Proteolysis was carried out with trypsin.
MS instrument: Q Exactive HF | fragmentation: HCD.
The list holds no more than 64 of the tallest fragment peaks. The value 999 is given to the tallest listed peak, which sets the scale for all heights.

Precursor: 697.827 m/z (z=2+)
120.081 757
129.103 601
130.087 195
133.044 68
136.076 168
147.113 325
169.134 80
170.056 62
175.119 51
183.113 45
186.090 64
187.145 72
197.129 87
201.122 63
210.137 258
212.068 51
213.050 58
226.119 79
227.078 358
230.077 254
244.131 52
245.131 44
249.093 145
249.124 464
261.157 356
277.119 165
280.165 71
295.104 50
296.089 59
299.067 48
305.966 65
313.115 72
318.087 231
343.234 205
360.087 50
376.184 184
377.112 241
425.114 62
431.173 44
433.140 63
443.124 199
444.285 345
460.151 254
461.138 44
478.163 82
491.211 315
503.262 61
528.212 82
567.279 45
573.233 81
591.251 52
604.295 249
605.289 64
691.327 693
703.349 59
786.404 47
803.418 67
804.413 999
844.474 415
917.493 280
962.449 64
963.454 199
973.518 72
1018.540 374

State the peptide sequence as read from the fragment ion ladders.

For precursor m/z 697.827 and charge 2+: neutral mass 1393.639 Da.

y series, reading in from the C-terminus, initial value water plus a proton (19.018):
y1 147.113: +128.095 = K
y2 261.157: +114.044 = N
y3 376.184: +115.027 = D
y4 491.211: +115.027 = D
y5 604.295: +113.084 = L/I
y6 691.327: +87.032 = S
y7 804.413: +113.086 = L/I
y8 917.493: +113.080 = L/I
y9 1018.540: +101.047 = T
Last y ion to whole peptide (MH+): 376.11 = an unresolved gap

b series, N-terminal residue first, counted from a proton (1.007):
b2 230.077: +229.070 = possibly D + N
b3 377.112: +147.035 = M(+15.99)
b4 478.163: +101.051 = T
b5 591.251: +113.088 = L/I

Sequence with mass gaps: <229.070>M[Oxidation]TLLSLDDNK. Leu and Ile weigh the same, so both are written L.

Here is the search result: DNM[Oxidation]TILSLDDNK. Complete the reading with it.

DN weighs 229.070, for the gap of 229.070.
The peptide's calculated mass is 1393.640 Da.

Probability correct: 99%
Interpreted peaks: 804.413 y7 | 691.327 y6 | 129.103 y1-H2O | 1018.540 y9 | 261.157 y2 | 147.113 y1 | 491.211 y4 | 917.493 y8 | 230.077 b2 | 460.151 b4-H2O | 604.295 y5 | 377.112 b3 | 130.087 y1-NH3 | 376.184 y3 | 249.093 internal M[Oxidation]T | 478.163 b4 | 573.233 b5-H2O | 313.115 b3-CH4SO | 201.122 internal LS | 213.050 b2-NH3 | 591.251 b5 | 244.131 y2-NH3 | 212.068 b2-H2O | 360.087 b3-NH3 | 786.404 y7-H2O | 183.113 internal LS-H2O | 461.138 b4-NH3